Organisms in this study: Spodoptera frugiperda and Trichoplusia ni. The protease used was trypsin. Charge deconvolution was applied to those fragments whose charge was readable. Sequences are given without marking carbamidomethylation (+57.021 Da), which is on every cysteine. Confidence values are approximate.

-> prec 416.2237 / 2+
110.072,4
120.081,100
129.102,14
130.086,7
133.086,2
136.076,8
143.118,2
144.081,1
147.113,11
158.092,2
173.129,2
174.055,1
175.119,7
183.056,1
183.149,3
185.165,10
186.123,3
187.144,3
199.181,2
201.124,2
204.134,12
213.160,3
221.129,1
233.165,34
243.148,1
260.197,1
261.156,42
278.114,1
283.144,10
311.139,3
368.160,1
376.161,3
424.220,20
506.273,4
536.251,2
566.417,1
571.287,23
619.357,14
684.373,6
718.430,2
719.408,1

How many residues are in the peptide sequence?
7 amino acid residues.

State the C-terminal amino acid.
The residue is lysine (K).

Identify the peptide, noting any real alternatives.
  FLFYGGK 99%

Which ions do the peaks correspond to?
120.08: imm(F), 261.16: b2, 233.17: a2, 571.29: b4, 424.22: y4, 129.10: y1-18, 204.13: y2, 147.11: y1, 283.14: int FY-28, 136.08: imm(Y), 130.09: y1-17, 684.37: y6, 186.12: y2-18, 311.14: int FY, 368.16: int FYG, 278.11: int YGG, 243.15: b2-18

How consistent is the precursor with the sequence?
Against the calculated m/z of 416.2236, the error is +0.2 ppm.

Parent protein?
Protein real-time isoform X1 (LOC118269052, A0A9R0EKK4, Spodoptera frugiperda), residues 443 to 449; the same sequence is also encoded elsewhere (other genes: 2).